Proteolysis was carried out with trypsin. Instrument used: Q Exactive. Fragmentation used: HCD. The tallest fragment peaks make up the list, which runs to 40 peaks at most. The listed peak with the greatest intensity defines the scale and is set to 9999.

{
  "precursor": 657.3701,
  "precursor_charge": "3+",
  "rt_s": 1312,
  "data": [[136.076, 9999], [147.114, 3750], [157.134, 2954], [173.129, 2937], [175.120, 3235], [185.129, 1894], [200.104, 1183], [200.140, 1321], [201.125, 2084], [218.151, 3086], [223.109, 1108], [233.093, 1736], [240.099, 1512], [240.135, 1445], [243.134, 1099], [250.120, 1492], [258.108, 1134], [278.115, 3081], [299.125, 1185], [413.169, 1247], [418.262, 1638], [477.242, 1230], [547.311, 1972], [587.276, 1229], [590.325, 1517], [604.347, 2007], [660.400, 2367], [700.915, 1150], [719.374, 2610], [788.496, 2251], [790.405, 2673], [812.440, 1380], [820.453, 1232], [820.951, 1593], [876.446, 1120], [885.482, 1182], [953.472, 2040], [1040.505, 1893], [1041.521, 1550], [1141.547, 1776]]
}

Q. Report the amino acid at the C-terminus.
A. Residue: lysine (K).

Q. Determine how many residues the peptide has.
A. 17 residues.

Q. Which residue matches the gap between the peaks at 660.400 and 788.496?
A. The peaks are 128.096 apart, matching lysine (K) with residue mass 128.095.

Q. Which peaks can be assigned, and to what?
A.
ion	m/z
y1+ +K	147.114
y2+ +A	218.151
y4+ +SL	418.262
y5+ +E	547.311
y6+ +I	660.400
y7+ +K	788.496
y12++	700.915
b2+ +LA	185.129
y2-H2O+	200.140
y2-NH3+	201.125
y14-H2O++	820.453
y14-NH3++	820.951
a2+	157.134

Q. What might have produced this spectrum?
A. LAQQEKQEQVKIESLAK
Est. probability: 0.99